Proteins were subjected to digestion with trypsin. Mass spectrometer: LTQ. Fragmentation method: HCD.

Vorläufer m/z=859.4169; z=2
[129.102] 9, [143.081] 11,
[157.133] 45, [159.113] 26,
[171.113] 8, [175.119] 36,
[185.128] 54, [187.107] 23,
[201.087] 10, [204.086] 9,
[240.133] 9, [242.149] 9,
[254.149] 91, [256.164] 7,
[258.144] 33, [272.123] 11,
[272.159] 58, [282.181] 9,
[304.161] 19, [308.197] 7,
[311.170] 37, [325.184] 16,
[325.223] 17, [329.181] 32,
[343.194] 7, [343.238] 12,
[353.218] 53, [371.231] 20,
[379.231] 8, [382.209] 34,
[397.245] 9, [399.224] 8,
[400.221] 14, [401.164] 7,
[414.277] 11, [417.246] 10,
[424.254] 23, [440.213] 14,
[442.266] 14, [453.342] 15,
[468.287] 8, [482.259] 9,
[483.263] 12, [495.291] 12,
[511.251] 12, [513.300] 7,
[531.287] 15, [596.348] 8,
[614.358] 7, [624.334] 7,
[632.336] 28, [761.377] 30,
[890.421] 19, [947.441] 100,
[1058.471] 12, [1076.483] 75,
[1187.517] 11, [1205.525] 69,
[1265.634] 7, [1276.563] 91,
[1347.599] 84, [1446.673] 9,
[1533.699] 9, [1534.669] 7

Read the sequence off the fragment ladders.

The 2+ precursor at m/z 859.4169 corresponds to a neutral mass of 1716.819 Da.

y series, read from the C-terminus, beginning at water plus a proton (19.018):
y1 175.119: +156.101 = R
y2 304.161: +129.042 = E
y3 417.246: +113.085 = L/I
y4 531.287: +114.041 = N
y5 632.336: +101.049 = T
y6 761.377: +129.041 = E
y7 890.421: +129.044 = E
y8 947.441: +57.020 = G
y9 1076.483: +129.042 = E
y10 1205.525: +129.042 = E
y11 1276.563: +71.038 = A
y12 1347.599: +71.036 = A
y13 1446.673: +99.074 = V
y14 1533.699: +87.026 = S
The whole peptide (MH+) lies 184.13 above the last y ion, matching possibly A + L/I

b series, read from the N-terminus, starting from a proton (1.007):
b2 185.128: +184.121 = possibly A + L/I
b3 272.159: +87.031 = S
b4 371.231: +99.072 = V
b5 442.266: +71.035 = A
b6 513.300: +71.034 = A

What the steps support is (184.121 Da)SVAAEEGEETNLER; they leave the rest open. Each L may be isoleucine.

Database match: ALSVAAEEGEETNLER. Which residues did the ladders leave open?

- AL: calculated 184.121, observed 184.121
Calculated mass 1716.817 Da; observed 1716.819 Da.

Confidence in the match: high, 99%
Identified fragments: 143.08 is int AA | 157.13 is a2 | 159.11 is int SV-CO | 171.11 is int VA | 175.12 is y1 | 185.13 is b2 | 187.11 is int SV | 201.09 is int AE | 240.13 is int SVA-H2O | 242.15 is int VAA | 254.15 is b3-H2O | 258.14 is int SVA | 272.12 is int AAE | 272.16 is b3 | 304.16 is y2 | 311.17 is int TNL-H2O | 329.18 is int TNL | 353.22 is b4-H2O | 371.23 is b4 | 400.22 is y3-NH3 | 401.16 is int AAEE | 417.25 is y3 | 424.25 is b5-H2O | 442.27 is b5 | 495.29 is b6-H2O | 513.30 is b6 | 531.29 is y4 | 624.33 is b7-H2O | 632.34 is y5 | 761.38 is y6 | 890.42 is y7 | 947.44 is y8 | 1058.47 is y9-H2O | 1076.48 is y9 | 1187.52 is y10-H2O | 1205.53 is y10 | 1276.56 is y11 | 1347.60 is y12 | 1446.67 is y13 | 1533.70 is y14